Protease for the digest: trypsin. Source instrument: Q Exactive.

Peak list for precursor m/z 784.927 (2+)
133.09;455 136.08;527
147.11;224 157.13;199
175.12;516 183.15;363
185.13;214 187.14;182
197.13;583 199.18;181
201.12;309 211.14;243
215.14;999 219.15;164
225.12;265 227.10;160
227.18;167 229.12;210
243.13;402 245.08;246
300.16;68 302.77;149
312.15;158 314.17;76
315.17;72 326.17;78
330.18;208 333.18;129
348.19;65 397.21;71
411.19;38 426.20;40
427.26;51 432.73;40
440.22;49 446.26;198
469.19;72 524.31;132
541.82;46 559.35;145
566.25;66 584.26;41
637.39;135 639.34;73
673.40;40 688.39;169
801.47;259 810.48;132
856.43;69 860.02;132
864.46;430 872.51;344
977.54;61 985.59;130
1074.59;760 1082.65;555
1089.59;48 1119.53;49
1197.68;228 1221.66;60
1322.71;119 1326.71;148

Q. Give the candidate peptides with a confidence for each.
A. EIEDPLAIEILEGK [0.99]

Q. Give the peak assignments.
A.
147.11	y1
215.14	a2
225.12	b2-18
243.13	b2
300.16	int(LEG)
314.17	int(AIE)
315.17	y3-18
326.17	int(DPL)
333.18	y3
397.21	int(DPLA)
427.26	int(LAIE)
446.26	y4
469.19	b4-18
524.31	int(PLAIE)
541.82	y10(2+)
559.35	y5
566.25	b5-18
584.26	b5
637.39	int(PLAIEI)
688.39	y6
801.47	y7
872.51	y8
985.59	y9
1082.65	y10
1197.68	y11
1326.71	y12

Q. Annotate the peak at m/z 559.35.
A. m/z: 559.35 | Ion: y5 | Description: the last 5 residues (ILEGK), charge 1+

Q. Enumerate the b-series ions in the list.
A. b2 and b5.